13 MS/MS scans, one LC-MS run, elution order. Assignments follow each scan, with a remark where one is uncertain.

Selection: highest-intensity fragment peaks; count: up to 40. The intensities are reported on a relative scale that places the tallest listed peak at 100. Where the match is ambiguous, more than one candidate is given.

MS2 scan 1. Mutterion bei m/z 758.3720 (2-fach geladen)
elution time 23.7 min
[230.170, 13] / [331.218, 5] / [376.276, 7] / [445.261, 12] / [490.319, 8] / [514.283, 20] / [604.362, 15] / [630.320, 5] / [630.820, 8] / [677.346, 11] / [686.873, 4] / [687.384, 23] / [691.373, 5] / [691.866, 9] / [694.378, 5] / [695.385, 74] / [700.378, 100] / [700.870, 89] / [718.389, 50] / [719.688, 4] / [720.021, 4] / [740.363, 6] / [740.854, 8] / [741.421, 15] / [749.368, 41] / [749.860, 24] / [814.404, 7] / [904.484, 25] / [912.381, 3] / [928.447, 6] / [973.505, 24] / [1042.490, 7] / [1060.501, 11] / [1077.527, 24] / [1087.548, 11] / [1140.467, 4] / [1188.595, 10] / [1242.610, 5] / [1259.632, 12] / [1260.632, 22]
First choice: (tmt)-TNS(ph)YHNNK(tmt) [0.99]
Precursor mass error: +0.7 ppm
Intensity explained: 35%
Protein match: Uncharacterized protein (PF3D7_0921200, C0H548)
Fragment ions: 230.17 [cleaved tag], 331.22 [b1], 376.28 [y1], 445.26 [b2], 490.32 [y2], 514.28 [b3-98], 604.36 [y3], 677.35 [b4-98], 741.42 [y4], 749.37 [prec-18^2], 749.86 [prec-17^2], 814.40 [b5-98], 904.48 [y5], 912.38 [b5], 928.45 [b6-98], 973.51 [y6-98], 1042.49 [b7-98], 1087.55 [y7-98], 1140.47 [b7]

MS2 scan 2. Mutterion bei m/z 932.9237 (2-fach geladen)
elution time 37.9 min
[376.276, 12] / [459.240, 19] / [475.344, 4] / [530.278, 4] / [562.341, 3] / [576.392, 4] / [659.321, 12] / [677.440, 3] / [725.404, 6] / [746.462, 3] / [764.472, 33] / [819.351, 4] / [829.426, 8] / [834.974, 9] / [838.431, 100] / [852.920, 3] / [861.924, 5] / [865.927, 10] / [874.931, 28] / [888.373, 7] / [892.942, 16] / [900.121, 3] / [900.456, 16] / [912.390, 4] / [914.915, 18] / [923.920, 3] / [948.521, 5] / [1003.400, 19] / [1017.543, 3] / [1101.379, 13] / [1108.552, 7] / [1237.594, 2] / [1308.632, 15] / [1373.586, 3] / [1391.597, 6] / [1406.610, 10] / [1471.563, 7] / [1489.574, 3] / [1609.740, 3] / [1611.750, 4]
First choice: (tmt)-NDAEC(cam)S(ph)DSTTVK(tmt) [0.99]
Precursor mass error: +0.1 ppm
Intensity explained: 45%
Protein match: Polyadenylate-binding protein-interacting protein 1, putative (PF3D7_1107300, Q8IIS9)
Fragment ions: 376.28 [y1], 459.24 [b2], 475.34 [y2], 530.28 [b3], 576.39 [y3], 659.32 [b4], 677.44 [y4], 746.46 [y5-18], 764.47 [y5], 819.35 [b5], 888.37 [b6-98], 923.92 [prec-18^2], 948.52 [y7-98], 1003.40 [b7-98], 1101.38 [b7], 1108.55 [y8-98], 1237.59 [y9-98], 1308.63 [y10-98], 1391.60 [b11-98], 1406.61 [y10], 1471.56 [b11-18], 1489.57 [b11]

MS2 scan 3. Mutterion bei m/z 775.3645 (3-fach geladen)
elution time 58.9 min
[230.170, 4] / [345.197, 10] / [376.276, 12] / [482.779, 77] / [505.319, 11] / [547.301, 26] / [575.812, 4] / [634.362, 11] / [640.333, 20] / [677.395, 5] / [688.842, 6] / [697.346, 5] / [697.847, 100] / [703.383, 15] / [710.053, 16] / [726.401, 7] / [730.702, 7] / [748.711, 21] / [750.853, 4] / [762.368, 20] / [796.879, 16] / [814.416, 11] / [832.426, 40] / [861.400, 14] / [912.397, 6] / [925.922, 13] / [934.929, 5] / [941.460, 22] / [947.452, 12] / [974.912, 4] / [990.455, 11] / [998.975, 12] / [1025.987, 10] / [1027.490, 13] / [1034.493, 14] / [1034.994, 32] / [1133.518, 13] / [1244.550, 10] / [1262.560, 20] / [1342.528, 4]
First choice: (tmt)-DFK(tmt)DEGEDES(ph)EEK(tmt) [0.99]
Precursor mass error: +0.2 ppm
Intensity explained: 74%
Protein match: Ribosome quality control complex subunit 2 (PF3D7_1202600, A0A144A0J9)
Fragment ions: 230.17 [cleaved tag], 345.20 [b1], 376.28 [y1], 482.78 [b4^2], 505.32 [y2], 547.30 [b5^2], 575.81 [b6^2], 634.36 [y3], 640.33 [b7^2], 688.84 [b8-18^2], 697.85 [b8^2], 703.38 [y4-98], 762.37 [b9^2], 796.88 [b10-98^2], 832.43 [y5-98], 861.40 [b11-98^2], 912.40 [y5-18], 925.92 [b12-98^2], 941.46 [y12-98^2], 947.45 [y6-98], 974.91 [b12^2], 990.46 [y12^2], 1133.52 [y8-98], 1262.56 [y9-98], 1342.53 [y9-18]

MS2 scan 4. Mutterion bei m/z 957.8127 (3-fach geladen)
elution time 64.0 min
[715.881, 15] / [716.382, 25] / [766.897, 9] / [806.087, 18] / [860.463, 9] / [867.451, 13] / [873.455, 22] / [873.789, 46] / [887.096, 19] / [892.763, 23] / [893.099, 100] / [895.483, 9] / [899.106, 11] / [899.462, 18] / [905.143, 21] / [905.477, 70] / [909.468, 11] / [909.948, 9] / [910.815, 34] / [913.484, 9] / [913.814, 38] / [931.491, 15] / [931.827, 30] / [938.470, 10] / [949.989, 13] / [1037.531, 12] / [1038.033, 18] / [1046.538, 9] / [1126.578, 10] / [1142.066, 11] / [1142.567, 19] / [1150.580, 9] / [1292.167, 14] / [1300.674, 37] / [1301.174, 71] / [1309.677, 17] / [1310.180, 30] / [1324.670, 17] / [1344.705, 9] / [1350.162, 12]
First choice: (tmt)-EVSRETIS(ph)TESTVTQNVC(cam)PLRR [0.30] / (tmt)-EVS(ph)RETISTESTVTQNVC(cam)PLRR [0.10] / (tmt)-EVSRETISTES(ph)TVTQNVC(cam)PLRR [0.05] / (tmt)-EVSRETIST(ph)ESTVTQNVC(cam)PLRR [0.05] / anything else [0.50]
Fragment ions, assuming the first: 715.88 [y12^2], 716.38 [y12^2 iso1], 913.48 [b6-18], 931.49 [b6], 1126.58 [y9-17]

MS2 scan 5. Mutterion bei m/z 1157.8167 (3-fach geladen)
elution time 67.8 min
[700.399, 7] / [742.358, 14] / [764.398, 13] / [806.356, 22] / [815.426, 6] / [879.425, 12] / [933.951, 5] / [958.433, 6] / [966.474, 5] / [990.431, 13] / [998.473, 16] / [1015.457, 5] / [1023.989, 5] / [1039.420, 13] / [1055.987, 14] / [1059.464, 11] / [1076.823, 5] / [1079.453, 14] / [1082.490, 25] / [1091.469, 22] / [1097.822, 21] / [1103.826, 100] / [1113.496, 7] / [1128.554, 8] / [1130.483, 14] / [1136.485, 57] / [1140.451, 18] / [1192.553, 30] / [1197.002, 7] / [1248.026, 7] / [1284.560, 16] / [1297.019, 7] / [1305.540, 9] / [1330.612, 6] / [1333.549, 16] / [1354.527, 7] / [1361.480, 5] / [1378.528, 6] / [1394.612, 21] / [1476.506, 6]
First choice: (tmt)-M(ox)NEADSADS(ph)DDEK(tmt)DSDTPDDELM(ox)ISR [0.90]
Precursor mass error: +0.4 ppm
Intensity explained: 70%
Protein match: Cytoadherence-linked asexual protein 3.1 (CLAG3.1, O77310)
Fragment ions: 700.40 [y6-64], 742.36 [b5-64], 764.40 [y6], 806.36 [b5], 815.43 [y7-64], 879.43 [y7], 933.95 [y14^2], 966.47 [y15-64^2], 990.43 [b14-98^2], 998.47 [y15^2], 1015.46 [b8-64], 1023.99 [y16-64^2], 1039.42 [b14^2], 1055.99 [y16^2], 1079.45 [b8], 1091.47 [b16-98^2], 1113.50 [y17^2], 1128.55 [y10-64], 1136.49 [prec-64^3], 1140.45 [b16^2], 1192.55 [y10], 1197.00 [y18^2], 1248.03 [b19-98^2], 1284.56 [y21-98^2], 1297.02 [b19^2], 1305.54 [b20-98^2], 1330.61 [y12-64], 1333.55 [y21^2], 1354.53 [b20^2], 1361.48 [b10], 1378.53 [b11-98], 1394.61 [y12], 1476.51 [b11]

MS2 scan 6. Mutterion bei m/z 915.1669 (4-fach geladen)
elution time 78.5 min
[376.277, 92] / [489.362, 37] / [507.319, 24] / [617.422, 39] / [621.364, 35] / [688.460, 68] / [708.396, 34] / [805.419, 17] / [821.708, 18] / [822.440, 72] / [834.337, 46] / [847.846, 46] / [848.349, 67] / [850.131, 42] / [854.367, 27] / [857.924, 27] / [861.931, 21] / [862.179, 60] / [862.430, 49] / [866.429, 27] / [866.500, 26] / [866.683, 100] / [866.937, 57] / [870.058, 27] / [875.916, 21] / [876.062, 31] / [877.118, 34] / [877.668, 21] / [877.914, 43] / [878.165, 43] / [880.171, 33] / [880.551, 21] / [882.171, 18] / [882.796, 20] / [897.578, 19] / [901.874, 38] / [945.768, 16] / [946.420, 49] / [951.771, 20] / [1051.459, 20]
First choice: (tmt)-NDIT(ph)S(ph)NDIHSQK(tmt)DDNEDYINSNMK(tmt) [0.25] / (tmt)-NDITS(ph)NDIHS(ph)QK(tmt)DDNEDYINSNMK(tmt) [0.15] / (tmt)-NDIT(ph)SNDIHS(ph)QK(tmt)DDNEDYINSNMK(tmt) [0.10] / anything else [0.50]
Fragment ions, assuming the first: 376.28 [y1], 507.32 [y2], 621.36 [y3], 708.40 [y4], 805.42 [y5-17], 822.44 [y5]

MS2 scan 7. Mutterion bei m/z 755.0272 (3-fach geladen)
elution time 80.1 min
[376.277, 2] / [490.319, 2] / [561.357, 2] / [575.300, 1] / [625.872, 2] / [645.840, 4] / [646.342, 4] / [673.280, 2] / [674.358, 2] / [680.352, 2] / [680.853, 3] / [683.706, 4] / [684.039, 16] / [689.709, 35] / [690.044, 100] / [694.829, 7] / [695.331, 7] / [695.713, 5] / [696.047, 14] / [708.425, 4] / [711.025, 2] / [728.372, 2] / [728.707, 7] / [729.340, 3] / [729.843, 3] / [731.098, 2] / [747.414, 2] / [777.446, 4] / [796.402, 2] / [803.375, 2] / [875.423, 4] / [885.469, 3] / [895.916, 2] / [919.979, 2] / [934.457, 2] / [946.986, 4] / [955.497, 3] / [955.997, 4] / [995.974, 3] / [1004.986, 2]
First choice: (tmt)-S(ph)FENEK(tmt)DS(ph)FANK(tmt) [0.90]
Precursor mass error: +0.8 ppm
Intensity explained: 18%
Protein match: Serine/threonine protein kinase, putative (PF3D7_1450000, Q8IKX5)
Fragment ions: 376.28 [y1], 490.32 [y2], 561.36 [y3], 575.30 [b3-98], 645.84 [b7-98^2], 646.34 [b7-98^2 iso1], 673.28 [b3], 674.36 [y7^2], 694.83 [b7^2], 695.33 [b7^2 iso1], 708.43 [y4], 729.34 [b8-98^2], 729.84 [b8-98^2 iso1], 777.45 [y5-98], 875.42 [y5]

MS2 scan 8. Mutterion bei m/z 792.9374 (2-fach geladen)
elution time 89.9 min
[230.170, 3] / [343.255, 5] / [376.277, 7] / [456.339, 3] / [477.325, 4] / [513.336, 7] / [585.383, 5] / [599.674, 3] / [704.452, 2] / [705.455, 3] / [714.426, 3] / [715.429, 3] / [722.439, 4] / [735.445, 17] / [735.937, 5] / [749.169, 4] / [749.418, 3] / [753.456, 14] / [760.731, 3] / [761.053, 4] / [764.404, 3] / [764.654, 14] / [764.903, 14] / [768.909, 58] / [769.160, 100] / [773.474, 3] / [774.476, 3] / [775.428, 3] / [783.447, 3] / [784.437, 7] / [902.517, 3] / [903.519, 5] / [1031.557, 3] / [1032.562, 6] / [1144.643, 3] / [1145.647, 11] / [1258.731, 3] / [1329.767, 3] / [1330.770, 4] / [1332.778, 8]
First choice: (tmt)-ILEES(ph)NITK(tmt) [0.90]
Precursor mass error: +1.6 ppm
Intensity explained: 13%
Protein match: Inner membrane complex protein 1f, putative (PF3D7_1351700, A0A5K1K988)
Fragment ions: 230.17 [cleaved tag], 343.26 [b1], 376.28 [y1], 456.34 [b2], 477.33 [y2], 585.38 [b3], 704.45 [y4], 714.43 [b4], 773.47 [y5-98], 783.45 [b5-98], 902.52 [y6-98], 1031.56 [y7-98], 1144.64 [y8-98]

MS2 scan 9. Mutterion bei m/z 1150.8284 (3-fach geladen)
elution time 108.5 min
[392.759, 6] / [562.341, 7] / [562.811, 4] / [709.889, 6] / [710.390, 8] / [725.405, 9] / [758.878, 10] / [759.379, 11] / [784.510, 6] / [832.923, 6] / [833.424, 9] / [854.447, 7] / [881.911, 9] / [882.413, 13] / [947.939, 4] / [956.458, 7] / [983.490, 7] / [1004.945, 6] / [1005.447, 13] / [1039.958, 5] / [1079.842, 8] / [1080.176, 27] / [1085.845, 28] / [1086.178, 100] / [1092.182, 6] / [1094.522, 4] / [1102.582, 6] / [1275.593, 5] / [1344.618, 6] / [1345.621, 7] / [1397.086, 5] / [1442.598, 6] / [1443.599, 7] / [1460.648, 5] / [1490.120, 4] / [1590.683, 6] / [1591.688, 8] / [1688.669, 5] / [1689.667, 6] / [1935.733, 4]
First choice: (tmt)-K(tmt)NT(ph)LEYNDMDMDS(ph)YEEEYGEK(tmt) [0.99]
Precursor mass error: +1.6 ppm
Intensity explained: 49%
Protein match: Helicase-associated domain-containing protein (PF3D7_1475200, Q8IK86)
Fragment ions: 392.76 [b3-98^2], 562.34 [y3], 562.81 [b5^2], 709.89 [b8-98^2], 710.39 [b8-98^2 iso1], 725.41 [y4], 758.88 [b8^2], 759.38 [b8^2 iso1], 784.51 [b3-98], 832.92 [b10-98^2], 833.42 [b10-98^2 iso1], 854.45 [y5], 881.91 [b10^2], 882.41 [b10^2 iso1], 983.49 [y6], 1004.95 [b12^2], 1005.45 [b12^2 iso1], 1094.52 [y7-18], 1275.59 [y8], 1344.62 [y9-98], 1345.62 [y9-98 iso1], 1442.60 [y9], 1443.60 [y9 iso1], 1590.68 [y11-98], 1591.69 [y11-98 iso1], 1688.67 [y11], 1689.67 [y11 iso1]

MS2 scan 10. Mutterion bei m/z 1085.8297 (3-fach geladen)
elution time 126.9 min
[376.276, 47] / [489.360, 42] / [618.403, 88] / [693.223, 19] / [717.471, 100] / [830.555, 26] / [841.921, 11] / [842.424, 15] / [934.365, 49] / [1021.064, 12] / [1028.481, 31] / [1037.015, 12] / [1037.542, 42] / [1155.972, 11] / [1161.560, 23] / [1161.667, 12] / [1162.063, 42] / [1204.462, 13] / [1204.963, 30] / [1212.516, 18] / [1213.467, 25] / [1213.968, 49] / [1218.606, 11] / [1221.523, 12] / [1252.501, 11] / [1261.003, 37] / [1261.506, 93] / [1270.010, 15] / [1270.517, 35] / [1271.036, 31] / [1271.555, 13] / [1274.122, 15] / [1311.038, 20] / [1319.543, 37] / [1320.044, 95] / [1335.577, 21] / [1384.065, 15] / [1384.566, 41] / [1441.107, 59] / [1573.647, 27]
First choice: (ac)-M(ox)DMQEQIS(ph)DK(tmt)GADDYDDTLVELK(tmt) [0.40] / (ac)-MDM(ox)QEQIS(ph)DK(tmt)GADDYDDTLVELK(tmt) [0.35] / (ac)-M(ox)DMQEQISDK(tmt)GADDY(ph)DDTLVELK(tmt) [0.10] / anything else [0.15]
Protein match: Pre-mRNA-splicing factor CWF7, putative (PF3D7_0614400, C6KSY5)
Fragment ions, assuming the first: 376.28 [y1], 489.36 [y2], 618.40 [y3], 693.22 [b5], 717.47 [y4], 830.56 [y5], 841.92 [y13^2], 842.42 [y13^2 iso1], 934.37 [b7], 1161.56 [y16^2], 1161.67 [y8], 1162.06 [y16^2 iso1], 1204.46 [b18-18^2], 1204.96 [b18-17^2], 1213.47 [b18^2], 1213.97 [b18^2 iso1], 1261.00 [b19-18^2], 1261.51 [b19-17^2], 1270.01 [b19^2], 1270.52 [b19^2 iso1], 1311.04 [b20-17^2], 1319.54 [b20^2], 1320.04 [b20^2 iso1], 1384.07 [b21^2], 1384.57 [b21^2 iso1], 1573.65 [b10]

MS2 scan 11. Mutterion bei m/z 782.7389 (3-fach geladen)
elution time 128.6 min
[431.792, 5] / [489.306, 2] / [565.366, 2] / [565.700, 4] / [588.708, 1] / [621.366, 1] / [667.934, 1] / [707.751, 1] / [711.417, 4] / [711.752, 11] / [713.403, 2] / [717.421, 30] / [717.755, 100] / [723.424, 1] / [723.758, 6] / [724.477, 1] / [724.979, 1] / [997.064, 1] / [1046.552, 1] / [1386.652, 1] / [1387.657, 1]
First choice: (ac)-S(ph)FES(ph)FVLK(tmt)DEK(tmt)K(tmt) [0.90]
Precursor mass error: +0.8 ppm
Intensity explained: 7%
Protein match: Magnesium transporter (PF3D7_1304200.1, A0A143ZWJ6)
Fragment ions: 431.79 [y3^2], 489.31 [y4^2], 667.93 [y5^2], 724.48 [y6^2], 724.98 [y6^2 iso1], 1386.65 [b9-98], 1387.66 [b9-98 iso1]

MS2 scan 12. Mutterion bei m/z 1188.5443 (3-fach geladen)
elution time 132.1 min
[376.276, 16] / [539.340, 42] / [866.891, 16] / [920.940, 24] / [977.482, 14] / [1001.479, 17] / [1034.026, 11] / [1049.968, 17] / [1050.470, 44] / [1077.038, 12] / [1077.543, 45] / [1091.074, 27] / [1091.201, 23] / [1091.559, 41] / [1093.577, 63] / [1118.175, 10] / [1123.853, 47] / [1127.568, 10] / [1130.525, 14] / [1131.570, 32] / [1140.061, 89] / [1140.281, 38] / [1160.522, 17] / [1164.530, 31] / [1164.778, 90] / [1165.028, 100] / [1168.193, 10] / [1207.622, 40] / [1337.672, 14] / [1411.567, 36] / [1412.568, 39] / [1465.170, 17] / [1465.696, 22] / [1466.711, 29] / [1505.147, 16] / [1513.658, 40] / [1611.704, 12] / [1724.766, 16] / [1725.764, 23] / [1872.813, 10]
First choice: (tmt)-DGLS(ph)DDNDGNVSLIM(ox)NIEENPDDNIYK(tmt) [0.85] / anything else [0.15]
Precursor mass error: +1.3 ppm
Intensity explained: 28%
Protein match: Kelch domain-containing protein (PF3D7_1210600, Q8I5U3)
Fragment ions: 376.28 [y1], 539.34 [y2], 1077.04 [y16^2], 1093.58 [y7], 1207.62 [y8], 1411.57 [b11], 1412.57 [b11 iso1], 1465.70 [y10], 1466.71 [y10 iso1], 1724.77 [b14], 1725.76 [b14 iso1]

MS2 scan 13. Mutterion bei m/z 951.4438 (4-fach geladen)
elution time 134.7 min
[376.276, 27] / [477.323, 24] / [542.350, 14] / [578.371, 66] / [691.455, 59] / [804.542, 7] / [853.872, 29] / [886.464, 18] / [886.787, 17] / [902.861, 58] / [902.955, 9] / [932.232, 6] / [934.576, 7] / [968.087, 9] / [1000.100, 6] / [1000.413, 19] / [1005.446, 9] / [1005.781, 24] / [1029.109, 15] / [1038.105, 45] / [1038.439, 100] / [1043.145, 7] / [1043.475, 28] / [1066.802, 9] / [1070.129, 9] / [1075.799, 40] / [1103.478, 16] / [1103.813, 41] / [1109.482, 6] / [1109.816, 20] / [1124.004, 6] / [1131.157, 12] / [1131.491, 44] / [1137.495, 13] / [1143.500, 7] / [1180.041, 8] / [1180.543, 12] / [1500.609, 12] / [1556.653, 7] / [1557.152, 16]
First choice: (tmt)-HNPLENVIEHDSDS(ph)TTFLS(ph)NDDEIITTK(tmt) [0.15] / (tmt)-HNPLENVIEHDS(ph)DSTTFLS(ph)NDDEIITTK(tmt) [0.15] / (tmt)-HNPLENVIEHDSDSTT(ph)FLS(ph)NDDEIITTK(tmt) [0.05] / (tmt)-HNPLENVIEHDSDST(ph)TFLS(ph)NDDEIITTK(tmt) [0.05] / anything else [0.60]
Fragment ions, assuming the first: 376.28 [y1], 477.32 [y2], 578.37 [y3], 691.46 [y4], 804.54 [y5], 1000.41 [b23^3], 1038.11 [b24^3], 1038.44 [b24^3 iso1], 1075.80 [b25^3], 1109.48 [b26^3], 1109.82 [b26^3 iso1], 1180.04 [b18^2], 1180.54 [b18^2 iso1], 1556.65 [b24^2], 1557.15 [b24^2 iso1]

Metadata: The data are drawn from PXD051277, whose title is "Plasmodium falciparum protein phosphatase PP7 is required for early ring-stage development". Sampled organism(s): Plasmodium falciparum 3D7. Enzyme: trypsin. Instrument and fragmentation method: Orbitrap Eclipse, CID.